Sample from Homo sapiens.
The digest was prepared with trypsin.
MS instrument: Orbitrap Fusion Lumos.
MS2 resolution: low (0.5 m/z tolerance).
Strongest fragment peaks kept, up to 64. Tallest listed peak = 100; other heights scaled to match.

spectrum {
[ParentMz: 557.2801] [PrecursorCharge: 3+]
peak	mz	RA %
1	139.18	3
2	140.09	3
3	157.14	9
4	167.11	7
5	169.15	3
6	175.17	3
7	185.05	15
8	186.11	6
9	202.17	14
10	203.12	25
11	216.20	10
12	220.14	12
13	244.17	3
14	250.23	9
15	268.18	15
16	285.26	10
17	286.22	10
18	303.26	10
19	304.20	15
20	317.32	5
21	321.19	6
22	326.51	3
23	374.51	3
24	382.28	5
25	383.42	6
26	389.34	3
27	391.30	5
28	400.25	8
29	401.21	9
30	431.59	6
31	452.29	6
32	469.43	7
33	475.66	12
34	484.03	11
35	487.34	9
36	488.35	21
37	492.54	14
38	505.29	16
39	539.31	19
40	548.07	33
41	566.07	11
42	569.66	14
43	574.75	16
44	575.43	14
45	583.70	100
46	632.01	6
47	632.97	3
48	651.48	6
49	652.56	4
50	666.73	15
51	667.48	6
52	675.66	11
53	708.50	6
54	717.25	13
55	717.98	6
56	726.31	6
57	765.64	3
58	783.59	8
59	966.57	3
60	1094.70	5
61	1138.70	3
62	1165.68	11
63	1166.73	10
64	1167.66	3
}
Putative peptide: RKPPTANNSQAPSTNS - high, 99%
Modifications: none | Elemental formula: C67H112N24O26 | Theoretical neutral mass: 1668.8180 Da | Error: +0.3 ppm | Intensity explained: 54% | Cleavages seen: 10 of 15 | From protein: Serine/threonine-protein kinase tousled-like 1 (TLK1, Q9UKI8) | Location: 349-364 | Measured neutral mass: 1668.818 Da
Fragment ions: 220.14 = y2, 321.19 = y3, 505.29 = y5, 285.26 = b2, 382.28 = b3, 651.48 = b6, 326.51 = b6(2+), 765.64 = b7, 966.57 = b9, 484.03 = b9(2+), 1094.70 = b10, 548.07 = b10(2+), 1165.68 = b11, 583.70 = b11(2+), 632.01 = b12(2+), 675.66 = b13(2+), 202.17 = y2-H2O, 203.12 = y2-NH3, 303.26 = y3-H2O, 304.20 = y3-NH3, 487.34 = y5-H2O, 488.35 = y5-NH3, 268.18 = b2-NH3, 1166.73 = b11+i